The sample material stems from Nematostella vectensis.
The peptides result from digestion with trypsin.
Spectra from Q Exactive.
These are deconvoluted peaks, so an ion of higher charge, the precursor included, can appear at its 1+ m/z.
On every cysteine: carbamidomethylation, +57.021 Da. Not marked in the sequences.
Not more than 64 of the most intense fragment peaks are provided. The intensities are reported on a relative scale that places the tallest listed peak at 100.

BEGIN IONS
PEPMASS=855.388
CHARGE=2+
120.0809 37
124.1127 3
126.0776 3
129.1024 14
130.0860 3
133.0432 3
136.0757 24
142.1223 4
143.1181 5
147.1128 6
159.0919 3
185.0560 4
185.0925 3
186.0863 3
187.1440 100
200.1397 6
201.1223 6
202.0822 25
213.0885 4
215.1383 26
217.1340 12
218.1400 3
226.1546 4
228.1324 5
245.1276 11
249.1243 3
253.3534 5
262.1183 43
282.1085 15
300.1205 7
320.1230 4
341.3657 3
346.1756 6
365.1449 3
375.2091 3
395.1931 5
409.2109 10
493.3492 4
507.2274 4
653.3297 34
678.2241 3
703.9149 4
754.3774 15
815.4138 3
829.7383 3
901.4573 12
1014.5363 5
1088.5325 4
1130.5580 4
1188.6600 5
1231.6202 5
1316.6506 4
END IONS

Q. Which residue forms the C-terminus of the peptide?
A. Lysine (K)

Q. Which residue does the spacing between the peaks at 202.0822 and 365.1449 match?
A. Observed difference: 163.0627. Matching residue: tyrosine (Y). Residue mass: 163.0633.

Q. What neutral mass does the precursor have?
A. M = (m/z − 1.00728) × 2 = 1708.761 Da.

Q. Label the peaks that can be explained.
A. [(147.1128, "y1"), (409.2109, "y3"), (653.3297, "y5"), (754.3774, "y6"), (1014.5363, "y8"), (202.0822, "b2"), (365.1449, "b3"), (129.1024, "y1-H2O"), (130.0860, "y1-NH3"), (185.0560, "b2-NH3"), (346.1756, "FTP internal"), (507.2274, "PFFD internal"), (120.0809, "Imm-F"), (136.0757, "Imm-Y")]

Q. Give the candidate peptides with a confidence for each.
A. SNYDTDLFTPFFDK - almost certain, 99%